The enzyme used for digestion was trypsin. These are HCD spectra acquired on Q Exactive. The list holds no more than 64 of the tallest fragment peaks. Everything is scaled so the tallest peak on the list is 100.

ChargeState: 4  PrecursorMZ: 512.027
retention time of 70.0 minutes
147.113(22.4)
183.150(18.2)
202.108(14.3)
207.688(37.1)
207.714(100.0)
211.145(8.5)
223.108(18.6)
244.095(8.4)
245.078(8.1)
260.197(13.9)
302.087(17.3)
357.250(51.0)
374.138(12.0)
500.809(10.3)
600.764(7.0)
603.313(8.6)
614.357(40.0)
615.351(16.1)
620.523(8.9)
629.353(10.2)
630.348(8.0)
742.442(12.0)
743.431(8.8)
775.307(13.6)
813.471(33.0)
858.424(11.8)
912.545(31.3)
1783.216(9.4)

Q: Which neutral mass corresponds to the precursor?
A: From (m/z − 1.00728) × 4 we get 2044.079 Da.

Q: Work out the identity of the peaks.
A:
* 147.113 = y1
* 260.197 = y2
* 357.250 = y3
* 614.357 = y6
* 858.424 = y8
* 629.353 = b6
* 742.442 = b7
* 813.471 = b8
* 912.545 = b9
* 183.150 = int. PL-CO
* 211.145 = int. PL
* 244.095 = int. QD
* 245.078 = int. DE

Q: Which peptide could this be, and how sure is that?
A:
1. IALHHGLAVFQDEGAEPLK [99%]

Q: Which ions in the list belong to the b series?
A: b6, b7, b8 and b9.

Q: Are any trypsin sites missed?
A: None.